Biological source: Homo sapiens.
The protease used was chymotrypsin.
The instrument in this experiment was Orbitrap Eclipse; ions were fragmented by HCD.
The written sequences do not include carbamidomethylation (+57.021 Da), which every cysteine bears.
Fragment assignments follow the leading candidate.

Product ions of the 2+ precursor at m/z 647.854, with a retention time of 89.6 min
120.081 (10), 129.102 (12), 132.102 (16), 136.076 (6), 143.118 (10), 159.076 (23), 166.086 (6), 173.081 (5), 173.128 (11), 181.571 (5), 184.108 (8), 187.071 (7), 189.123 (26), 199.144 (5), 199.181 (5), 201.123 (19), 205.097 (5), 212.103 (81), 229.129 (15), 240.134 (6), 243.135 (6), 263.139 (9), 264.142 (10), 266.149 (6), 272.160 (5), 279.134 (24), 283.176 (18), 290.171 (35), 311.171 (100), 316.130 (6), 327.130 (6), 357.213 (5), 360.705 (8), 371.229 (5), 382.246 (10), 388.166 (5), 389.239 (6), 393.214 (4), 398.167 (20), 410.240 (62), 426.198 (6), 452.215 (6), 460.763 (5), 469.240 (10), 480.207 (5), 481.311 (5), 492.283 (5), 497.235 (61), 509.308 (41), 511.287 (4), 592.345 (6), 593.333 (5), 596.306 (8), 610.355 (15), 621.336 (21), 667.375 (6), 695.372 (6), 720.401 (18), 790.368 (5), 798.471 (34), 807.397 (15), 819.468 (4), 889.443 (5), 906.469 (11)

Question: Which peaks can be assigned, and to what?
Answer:
132.102,y1
189.123,y2
290.171,y3
389.239,y4
798.471,y8
187.071,b2
398.167,b4
497.235,b5
807.397,b8
906.469,b9
272.160,y3-H2O
371.229,y4-H2O
480.207,b5-NH3
790.368,b8-NH3
889.443,b9-NH3
159.076,a2
469.240,a5
311.171,internal PNV
327.130,internal DPN
357.213,internal VVTG
410.240,internal VPNV
426.198,internal DPNV
509.308,internal PNVVV
610.355,internal PNVVVT
621.336,internal PNVPNV

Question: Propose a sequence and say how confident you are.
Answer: ADPNVPNVVVTGL (prob. 99%)

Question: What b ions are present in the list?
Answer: b2, b4, b5, b8 and b9.

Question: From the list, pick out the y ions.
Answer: y1, y2, y3, y4 and y8.

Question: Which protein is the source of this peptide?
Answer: Rho GDP-dissociation inhibitor 1 (ARHGDIA, P52565), residues 63 to 75.